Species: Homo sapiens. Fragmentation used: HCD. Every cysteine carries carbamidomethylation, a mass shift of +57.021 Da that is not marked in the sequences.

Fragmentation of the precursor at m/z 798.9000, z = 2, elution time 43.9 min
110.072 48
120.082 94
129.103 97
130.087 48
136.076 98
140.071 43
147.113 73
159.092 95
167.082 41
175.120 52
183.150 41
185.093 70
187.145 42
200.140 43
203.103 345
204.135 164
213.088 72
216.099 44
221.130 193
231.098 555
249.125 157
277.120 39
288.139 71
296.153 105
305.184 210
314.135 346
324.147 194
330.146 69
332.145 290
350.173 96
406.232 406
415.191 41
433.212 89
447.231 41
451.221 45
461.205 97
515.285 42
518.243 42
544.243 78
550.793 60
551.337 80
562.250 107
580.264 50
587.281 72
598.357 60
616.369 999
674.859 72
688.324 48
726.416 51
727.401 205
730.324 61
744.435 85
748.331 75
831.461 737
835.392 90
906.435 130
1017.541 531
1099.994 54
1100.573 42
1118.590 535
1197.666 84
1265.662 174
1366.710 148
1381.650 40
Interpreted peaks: 147.11 -> y1 | 204.14 -> y2 | 305.18 -> y3 | 406.23 -> y4 | 616.37 -> y6 | 744.44 -> y7 | 831.46 -> y8 | 1017.54 -> y9 | 1118.59 -> y10 | 1265.66 -> y11 | 1366.71 -> y12 | 231.10 -> b2 | 332.15 -> b3 | 580.26 -> b5 | 129.10 -> y1-H2O | 130.09 -> y1-NH3 | 598.36 -> y6-H2O | 726.42 -> y7-H2O | 727.40 -> y7-NH3 | 1100.57 -> y10-H2O | 550.79 -> y10-H2O^2 | 213.09 -> b2-H2O | 314.14 -> b3-H2O | 461.21 -> b4-H2O | 562.25 -> b5-H2O | 748.33 -> b6-H2O | 203.10 -> a2 | 216.10 -> internal SQ | 221.13 -> internal TF-CO | 249.13 -> internal TF | 350.17 -> internal TFT | 120.08 -> Imm-F | 159.09 -> Imm-W
Interpretation: TETFTWSQPITTGK (near certain, 99%)
Molecular formula: C72H109N17O24; Monoisotopic mass: 1595.7831 Da; Share of listed intensity explained: 78%; Bond coverage: 11 of 13; Protein match: Kelch domain-containing protein 2 (KLHDC2, Q9Y2U9); Residues: 200-213; Taxon: Homo sapiens; Stretches of unproven order: T1-E2, P9-I10